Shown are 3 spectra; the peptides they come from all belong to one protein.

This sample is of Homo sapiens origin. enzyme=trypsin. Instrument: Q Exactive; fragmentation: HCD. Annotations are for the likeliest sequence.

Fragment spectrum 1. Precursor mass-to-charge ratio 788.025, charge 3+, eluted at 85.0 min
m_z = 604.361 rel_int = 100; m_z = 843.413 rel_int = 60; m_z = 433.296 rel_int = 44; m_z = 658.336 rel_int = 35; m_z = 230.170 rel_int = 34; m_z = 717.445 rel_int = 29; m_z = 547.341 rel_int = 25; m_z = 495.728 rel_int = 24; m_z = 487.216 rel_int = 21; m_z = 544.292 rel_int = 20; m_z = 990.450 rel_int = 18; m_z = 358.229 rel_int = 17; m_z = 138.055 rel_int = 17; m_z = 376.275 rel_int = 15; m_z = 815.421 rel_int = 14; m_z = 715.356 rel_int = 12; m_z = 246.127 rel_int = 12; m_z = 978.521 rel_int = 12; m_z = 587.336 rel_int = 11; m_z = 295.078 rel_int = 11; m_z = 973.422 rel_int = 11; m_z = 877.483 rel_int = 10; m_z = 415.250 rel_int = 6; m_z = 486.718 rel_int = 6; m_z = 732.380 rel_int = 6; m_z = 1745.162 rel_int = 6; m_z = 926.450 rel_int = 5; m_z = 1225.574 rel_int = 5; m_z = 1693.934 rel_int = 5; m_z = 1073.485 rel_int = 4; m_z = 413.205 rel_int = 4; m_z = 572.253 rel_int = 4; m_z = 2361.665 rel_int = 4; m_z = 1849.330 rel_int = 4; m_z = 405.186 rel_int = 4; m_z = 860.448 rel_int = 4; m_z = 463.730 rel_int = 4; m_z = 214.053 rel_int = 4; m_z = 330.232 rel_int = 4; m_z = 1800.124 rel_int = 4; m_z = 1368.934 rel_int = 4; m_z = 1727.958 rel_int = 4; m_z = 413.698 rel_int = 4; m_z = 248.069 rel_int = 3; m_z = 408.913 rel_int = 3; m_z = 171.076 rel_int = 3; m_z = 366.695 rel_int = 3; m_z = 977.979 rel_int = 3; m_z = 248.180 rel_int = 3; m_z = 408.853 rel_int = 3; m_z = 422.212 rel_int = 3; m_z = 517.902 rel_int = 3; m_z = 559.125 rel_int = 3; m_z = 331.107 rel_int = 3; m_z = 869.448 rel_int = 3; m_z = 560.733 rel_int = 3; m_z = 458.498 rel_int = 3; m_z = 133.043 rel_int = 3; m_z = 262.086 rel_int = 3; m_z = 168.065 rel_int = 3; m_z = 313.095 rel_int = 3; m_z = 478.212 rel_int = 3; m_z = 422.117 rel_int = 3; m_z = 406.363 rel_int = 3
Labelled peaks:
376.275	y(1) +K(tmt)
433.296	y(2) +G
547.341	y(3) +N
604.361	y(4) +G
717.445	y(5) +L
877.483	y(6) +C(cam)
978.521	y(7) +T
1225.574	y(9) +SC(cam)
358.229	b(1) +(tmt)-Q
415.250	b(2) +G
544.292	b(3) +E
658.336	b(4) +N
715.356	b(5) +G
843.413	b(6) +Q
990.450	b(7) +M(ox)
587.336	y(4)-NH3
860.448	y(6)-NH3
926.450	b(7)-CH4SO
973.422	b(7)-NH3
1073.485	b(8)-CH4SO
330.232	a(1)
815.421	a(6)
248.069	internal-SC(cam)
262.086	internal-C(cam)T
295.078	internal-M(ox)M(ox)
422.117	internal-C(cam)TC(cam)
133.043	immonium C(cam)
230.170	whole tag
Putative peptide: (tmt)-QGENGQM(ox)M(ox)SC(cam)TC(cam)LGNGK(tmt) [confident]

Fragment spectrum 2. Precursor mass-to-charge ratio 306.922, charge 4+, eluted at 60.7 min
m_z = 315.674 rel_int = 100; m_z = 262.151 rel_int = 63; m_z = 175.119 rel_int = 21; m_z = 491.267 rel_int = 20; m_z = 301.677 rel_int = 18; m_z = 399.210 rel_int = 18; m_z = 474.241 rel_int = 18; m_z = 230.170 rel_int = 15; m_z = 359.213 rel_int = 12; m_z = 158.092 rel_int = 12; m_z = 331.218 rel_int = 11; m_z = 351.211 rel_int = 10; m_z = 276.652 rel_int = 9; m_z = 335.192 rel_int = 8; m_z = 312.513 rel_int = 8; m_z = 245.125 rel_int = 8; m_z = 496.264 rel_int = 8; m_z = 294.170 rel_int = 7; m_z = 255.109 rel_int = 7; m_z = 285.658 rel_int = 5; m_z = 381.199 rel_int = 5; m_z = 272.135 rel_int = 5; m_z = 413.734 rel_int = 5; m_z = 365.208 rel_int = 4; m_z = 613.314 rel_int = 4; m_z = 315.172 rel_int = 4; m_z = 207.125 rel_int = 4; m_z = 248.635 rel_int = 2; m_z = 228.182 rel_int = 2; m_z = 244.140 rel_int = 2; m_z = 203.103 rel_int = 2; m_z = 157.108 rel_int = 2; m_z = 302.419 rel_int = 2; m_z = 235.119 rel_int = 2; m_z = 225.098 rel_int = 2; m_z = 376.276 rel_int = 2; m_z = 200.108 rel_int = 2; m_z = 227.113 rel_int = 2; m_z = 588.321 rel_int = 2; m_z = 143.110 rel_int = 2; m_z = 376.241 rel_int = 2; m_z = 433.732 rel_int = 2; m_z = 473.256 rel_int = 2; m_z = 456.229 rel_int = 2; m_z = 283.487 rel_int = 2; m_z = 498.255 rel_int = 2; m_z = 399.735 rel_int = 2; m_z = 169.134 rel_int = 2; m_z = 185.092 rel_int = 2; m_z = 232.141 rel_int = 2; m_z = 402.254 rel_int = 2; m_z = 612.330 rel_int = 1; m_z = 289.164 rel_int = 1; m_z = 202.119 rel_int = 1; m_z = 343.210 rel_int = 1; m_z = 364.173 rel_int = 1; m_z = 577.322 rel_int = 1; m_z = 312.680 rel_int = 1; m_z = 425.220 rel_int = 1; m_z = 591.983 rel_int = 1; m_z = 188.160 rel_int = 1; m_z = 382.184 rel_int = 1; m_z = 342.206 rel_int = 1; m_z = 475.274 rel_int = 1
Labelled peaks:
175.119	y(1) +R
262.151	y(2) +S
399.210	y(3) +H
200.108	y(3)^2+
496.264	y(4) +P
248.635	y(4)^2+
433.732	y(7)^2+ +DRV
359.213	b(1) +(tmt)-E
474.241	b(2) +D
315.674	b(3)^2+ +R
365.208	b(4)^2+ +V
413.734	b(5)^2+ +P
157.108	y(1)-H2O
158.092	y(1)-NH3
244.140	y(2)-H2O
245.125	y(2)-NH3
381.199	y(3)-H2O
382.184	y(3)-NH3
577.322	y(5)-H2O
289.164	y(5)-H2O^2+
425.220	y(7)-NH3^2+
456.229	b(2)-H2O
612.330	b(3)-H2O
613.314	b(3)-NH3
473.256	b(6)-H2O^2+
331.218	a(1)
302.419	precursor-H2O^4+
207.125	internal-PH-CO
225.098	internal-HS
235.119	internal-PH
272.135	internal-DR
230.170	whole tag
Putative peptide: (tmt)-EDRVPHSR [confident]

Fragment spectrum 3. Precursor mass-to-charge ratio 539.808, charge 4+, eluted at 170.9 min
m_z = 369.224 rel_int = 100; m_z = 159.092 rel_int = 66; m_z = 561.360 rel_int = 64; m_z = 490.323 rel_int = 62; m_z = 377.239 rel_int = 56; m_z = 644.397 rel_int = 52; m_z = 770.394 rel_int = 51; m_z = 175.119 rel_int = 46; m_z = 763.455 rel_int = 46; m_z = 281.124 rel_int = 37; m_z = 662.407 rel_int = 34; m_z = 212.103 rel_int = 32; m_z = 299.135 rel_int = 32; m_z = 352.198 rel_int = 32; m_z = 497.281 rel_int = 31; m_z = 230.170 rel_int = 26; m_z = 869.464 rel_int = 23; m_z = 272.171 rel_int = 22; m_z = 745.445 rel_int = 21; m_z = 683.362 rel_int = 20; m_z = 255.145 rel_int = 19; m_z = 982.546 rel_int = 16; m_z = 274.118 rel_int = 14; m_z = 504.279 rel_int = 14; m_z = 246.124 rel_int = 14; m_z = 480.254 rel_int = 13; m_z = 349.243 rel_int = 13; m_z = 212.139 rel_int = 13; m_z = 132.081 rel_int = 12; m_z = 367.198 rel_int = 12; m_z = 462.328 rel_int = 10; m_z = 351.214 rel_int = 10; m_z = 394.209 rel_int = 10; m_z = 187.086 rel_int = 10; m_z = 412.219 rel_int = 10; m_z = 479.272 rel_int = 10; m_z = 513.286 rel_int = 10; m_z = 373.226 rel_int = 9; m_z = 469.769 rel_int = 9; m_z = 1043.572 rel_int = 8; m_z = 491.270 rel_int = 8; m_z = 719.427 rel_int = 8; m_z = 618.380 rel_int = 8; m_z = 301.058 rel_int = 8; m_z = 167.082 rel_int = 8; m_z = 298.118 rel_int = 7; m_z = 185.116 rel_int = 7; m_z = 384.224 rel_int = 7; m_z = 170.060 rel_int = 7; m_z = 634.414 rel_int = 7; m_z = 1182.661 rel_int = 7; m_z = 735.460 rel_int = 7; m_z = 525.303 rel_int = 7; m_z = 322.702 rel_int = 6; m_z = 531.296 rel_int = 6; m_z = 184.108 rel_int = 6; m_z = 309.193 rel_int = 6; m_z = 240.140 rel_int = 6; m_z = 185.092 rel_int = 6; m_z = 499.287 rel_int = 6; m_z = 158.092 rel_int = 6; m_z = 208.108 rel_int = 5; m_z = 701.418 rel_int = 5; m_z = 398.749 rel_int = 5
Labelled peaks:
175.119	y(1) +R
272.171	y(2) +P
369.224	y(3) +P
185.116	y(3)^2+
497.281	y(4) +Q
683.362	y(5) +W
770.394	y(6) +S
869.464	y(7) +V
982.546	y(8) +L
1182.661	y(10) +SL
377.239	b(1) +(tmt)-F
490.323	b(2) +L
561.360	b(3) +A
662.407	b(4) +T
763.455	b(5) +T
158.092	y(1)-NH3
255.145	y(2)-NH3
351.214	y(3)-H2O
352.198	y(3)-NH3
479.272	y(4)-H2O
480.254	y(4)-NH3
644.397	b(4)-H2O
745.445	b(5)-H2O
1043.572	b(8)-H2O
349.243	a(1)
462.328	a(2)
634.414	a(4)
735.460	a(5)
184.108	internal-PN-CO
212.103	internal-PN
246.124	internal-SW-CO
274.118	internal-SW
281.124	internal-PNS-H2O
299.135	internal-PNS
412.219	internal-PNSL
525.303	internal-PNSLL
159.092	immonium W
230.170	whole tag
Putative peptide: (tmt)-FLATTPNSLLVSWQPPR [confident]

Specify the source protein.
Fibronectin (FN1, P02751).